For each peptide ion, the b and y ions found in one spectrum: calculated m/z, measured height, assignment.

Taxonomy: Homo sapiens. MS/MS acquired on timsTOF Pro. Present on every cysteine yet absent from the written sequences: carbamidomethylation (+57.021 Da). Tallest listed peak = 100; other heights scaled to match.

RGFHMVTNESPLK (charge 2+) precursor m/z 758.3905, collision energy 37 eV
<pre>
357.250 : 100 "y3"
444.282 : 66 "y4"
498.257 : 43 "b4"
629.298 : 35 "b5"
728.366 : 26 "b6"
788.415 : 32 "y7"
1072.499 : 19 "b9"
1159.531 : 23 "b10"
</pre>

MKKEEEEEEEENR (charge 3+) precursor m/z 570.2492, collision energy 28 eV
<pre>
418.204 : 45 "y3"
452.708 : 52 "b7 2+"
517.280 : 100 "b4"
547.247 : 38 "y4"
581.750 : 33 "b9 2+"
646.323 : 19 "b5"
676.290 : 23 "y5"
725.302 : 41 "y11 2+"
789.350 : 46 "y12 2+"
805.332 : 42 "y6"
</pre>

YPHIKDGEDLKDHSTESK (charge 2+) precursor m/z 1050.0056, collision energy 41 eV
<pre>
398.182 : 42 "b3"
511.266 : 32 "b4"
639.361 : 32 "b5"
688.326 : 15 "y6"
754.388 : 15 "b6"
803.353 : 100 "y7"
1345.623 : 96 "y12"
</pre>

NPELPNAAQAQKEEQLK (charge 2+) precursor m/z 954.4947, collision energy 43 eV
<pre>
212.103 : 43 "b2"
341.146 : 48 "b3"
388.255 : 33 "y3"
454.230 : 100 "b4"
517.298 : 37 "y4"
551.282 : 25 "b5"
646.341 : 48 "y5"
665.325 : 25 "b6"
736.362 : 25 "b7"
774.436 : 23 "y6"
807.400 : 8 "b8"
902.494 : 32 "y7"
973.531 : 17 "y8"
1006.495 : 21 "b10"
1101.590 : 19 "y9"
1172.627 : 29 "y10"
1243.664 : 7 "y11"
1262.649 : 30 "b12"
1357.707 : 14 "y12"
1454.760 : 13 "y13"
</pre>

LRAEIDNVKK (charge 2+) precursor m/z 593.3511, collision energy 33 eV
<pre>
270.192 : 7 "b2"
275.208 : 26 "y2"
341.230 : 5 "b3"
374.276 : 12 "y3"
470.272 : 22 "b4"
488.319 : 17 "y4"
583.356 : 12 "b5"
603.346 : 3 "y5"
698.383 : 100 "b6"
716.430 : 8 "y6"
812.426 : 80 "b7"
845.473 : 11 "y7"
911.495 : 95 "b8"
916.510 : 7 "y8"
1039.589 : 10 "b9"
</pre>

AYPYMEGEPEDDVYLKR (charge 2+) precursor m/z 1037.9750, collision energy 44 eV
<pre>
416.298 : 31 "y3"
579.361 : 100 "y4"
626.264 : 14 "b5"
793.457 : 51 "y6"
812.328 : 43 "b7"
941.371 : 65 "b8"
1037.526 : 32 "y8"
1038.424 : 28 "b9"
1134.579 : 42 "y9"
1282.493 : 30 "b11"
</pre>

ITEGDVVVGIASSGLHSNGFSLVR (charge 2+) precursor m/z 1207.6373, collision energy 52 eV
<pre>
401.203 : 8 "b4"
474.303 : 59 "y4"
516.230 : 31 "b5"
615.298 : 57 "b6"
621.372 : 19 "y5"
678.393 : 37 "y6"
714.367 : 100 "b7"
792.436 : 20 "y7"
813.435 : 32 "b8"
870.457 : 7 "b9"
879.468 : 15 "y8"
983.541 : 7 "b10"
1016.527 : 33 "y9"
1054.578 : 9 "b11"
1129.611 : 9 "y10"
1141.610 : 8 "b12"
1186.633 : 7 "y11"
1228.642 : 7 "b13"
1273.665 : 26 "y12"
1360.697 : 16 "y13"
1431.734 : 31 "y14"
1535.806 : 15 "b16"
1700.908 : 29 "y17"
</pre>

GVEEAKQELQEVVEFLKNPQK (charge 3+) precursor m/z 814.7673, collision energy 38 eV
<pre>
286.140 : 63 "b3"
415.182 : 30 "b4"
486.219 : 51 "b5"
486.267 : 73 "y4"
492.753 : 63 "b9 2+"
551.816 : 44 "y9 2+"
556.783 : 70 "b10 2+"
601.351 : 95 "y10 2+"
614.314 : 12 "b6"
614.362 : 35 "y5"
621.304 : 100 "b11 2+"
670.838 : 59 "b12 2+"
727.446 : 12 "y6"
729.901 : 33 "y12 2+"
742.373 : 90 "b7"
784.894 : 100 "b14 2+"
871.416 : 74 "b8"
874.515 : 15 "y7"
914.970 : 43 "b16 2+"
914.994 : 32 "y15 2+"
984.500 : 49 "b9"
1003.557 : 26 "y8"
1014.560 : 60 "y17 2+"
1036.039 : 48 "b18 2+"
1079.081 : 53 "y18 2+"
1102.625 : 16 "y9"
1143.602 : 25 "y19 2+"
1201.694 : 70 "y10"
1241.601 : 12 "b11"
1340.669 : 12 "b12"
</pre>

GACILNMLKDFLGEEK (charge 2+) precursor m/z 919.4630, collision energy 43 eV
<pre>
276.155 : 29 "y2"
289.096 : 86 "b3"
402.181 : 58 "b4"
405.198 : 100 "y3"
462.219 : 68 "y4"
515.265 : 45 "b5"
575.304 : 32 "y5"
629.308 : 69 "b6"
722.372 : 31 "y6"
760.348 : 55 "b7"
837.399 : 79 "y7"
873.432 : 32 "b8"
965.494 : 56 "y8"
1078.578 : 50 "y9"
1116.554 : 14 "b10"
1209.618 : 69 "y10"
1263.622 : 71 "b11"
1323.661 : 64 "y11"
1436.745 : 53 "y12"
</pre>

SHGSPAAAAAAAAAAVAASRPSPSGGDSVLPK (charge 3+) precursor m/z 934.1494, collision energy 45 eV
<pre>
244.166 : 61 "y2"
282.120 : 44 "b3"
369.152 : 22 "b4"
517.754 : 43 "b13 2+"
543.350 : 44 "y5"
553.273 : 17 "b14 2+"
588.791 : 100 "b15 2+"
608.279 : 26 "b7"
673.844 : 36 "b17 2+"
679.316 : 19 "b8"
750.353 : 21 "b9"
772.420 : 21 "y8"
919.492 : 18 "y20 2+"
1026.048 : 32 "y23 2+"
1061.566 : 29 "y24 2+"
1097.085 : 9 "y25 2+"
1140.589 : 34 "y12"
1168.122 : 17 "y27 2+"
1216.648 : 52 "y28 2+"
1288.675 : 16 "y30 2+"
</pre>

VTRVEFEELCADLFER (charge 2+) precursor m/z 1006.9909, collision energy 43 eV
<pre>
456.293 : 84 "b4"
564.314 : 73 "y4"
585.336 : 33 "b5"
679.341 : 13 "y5"
750.378 : 100 "y6"
910.409 : 16 "y7"
990.489 : 68 "b8"
1152.535 : 51 "y9"
</pre>

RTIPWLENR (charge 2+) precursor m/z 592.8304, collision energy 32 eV
<pre>
258.156 : 21 "b2"
289.162 : 66 "y2"
371.240 : 94 "b3"
418.204 : 50 "y3"
468.293 : 47 "b4"
531.289 : 63 "y4"
654.372 : 64 "b5"
717.368 : 46 "y5"
767.456 : 50 "b6"
814.421 : 100 "y6"
896.499 : 70 "b7"
927.505 : 30 "y7"
1010.542 : 45 "b8"
1028.552 : 38 "y8"
</pre>